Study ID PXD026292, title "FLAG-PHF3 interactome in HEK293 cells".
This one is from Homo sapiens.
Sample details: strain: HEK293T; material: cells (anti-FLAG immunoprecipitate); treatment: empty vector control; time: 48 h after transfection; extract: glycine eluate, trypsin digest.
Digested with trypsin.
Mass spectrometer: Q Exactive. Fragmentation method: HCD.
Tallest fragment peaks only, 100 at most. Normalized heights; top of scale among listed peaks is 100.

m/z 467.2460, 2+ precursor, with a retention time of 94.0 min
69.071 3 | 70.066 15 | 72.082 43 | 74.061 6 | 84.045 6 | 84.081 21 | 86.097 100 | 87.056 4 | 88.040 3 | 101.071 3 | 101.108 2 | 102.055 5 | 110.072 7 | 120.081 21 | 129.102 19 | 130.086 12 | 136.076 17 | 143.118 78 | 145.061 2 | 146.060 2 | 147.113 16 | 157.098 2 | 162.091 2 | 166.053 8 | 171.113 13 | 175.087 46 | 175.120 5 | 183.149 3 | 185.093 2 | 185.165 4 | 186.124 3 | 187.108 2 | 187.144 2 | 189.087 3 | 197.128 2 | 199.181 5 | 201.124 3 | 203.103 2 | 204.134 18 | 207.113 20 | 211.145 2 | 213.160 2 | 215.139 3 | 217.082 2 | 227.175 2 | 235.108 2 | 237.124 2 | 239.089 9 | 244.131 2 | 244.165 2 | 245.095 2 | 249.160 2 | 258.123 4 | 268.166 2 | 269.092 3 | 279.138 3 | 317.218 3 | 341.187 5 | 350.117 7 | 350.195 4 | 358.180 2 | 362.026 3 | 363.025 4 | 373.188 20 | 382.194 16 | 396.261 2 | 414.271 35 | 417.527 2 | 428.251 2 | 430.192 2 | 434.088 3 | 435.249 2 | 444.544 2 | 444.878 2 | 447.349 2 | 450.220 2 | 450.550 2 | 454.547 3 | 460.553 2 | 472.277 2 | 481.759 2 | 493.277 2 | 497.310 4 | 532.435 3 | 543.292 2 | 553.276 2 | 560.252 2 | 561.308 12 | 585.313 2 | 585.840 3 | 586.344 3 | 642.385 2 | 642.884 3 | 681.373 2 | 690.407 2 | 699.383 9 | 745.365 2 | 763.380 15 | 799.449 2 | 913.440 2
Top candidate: GLW[+15.9949]M[+15.9949]PLGK (probable)
Modifications: oxidation on W3 and oxidation on M4
Chemical formula: C43H68N10O11S
Calculated monoisotopic mass: 932.4790 Da
Error: -1.6 ppm
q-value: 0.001
Source protein: Retinitis pigmentosa 9 protein (RP9, Q8TA86)
Neutral mass: 932.477 Da
Fragment annotation: {"70.066": "imm(P)", "84.081": "imm(K-NH3)", "86.097": "imm(L/I)", "101.108": "imm(K)", "129.102": "y1-H2O", "130.086": "y1-NH3", "143.118": "a2", "147.113": "y1", "171.113": "b2", "183.149": "int PL-CO", "186.124": "y2-H2O", "187.108": "y2-NH3", "204.134": "y2", "211.145": "int PL", "245.095": "int M[+15.9949]P", "268.166": "int PLG", "317.218": "y3", "350.117": "int W[+15.9949]M[+15.9949]", "350.195": "y6-CH4SO++", "358.180": "int M[+15.9949]PL", "373.188": "b3", "382.194": "y6++", "396.261": "y4-H2O", "414.271": "y4", "435.249": "prec-CH4SO++", "497.310": "y5-CH4SO", "553.276": "b5-CH4SO", "560.252": "int LW[+15.9949]M[+15.9949]P", "561.308": "y5", "699.383": "y6-CH4SO", "763.380": "y6"}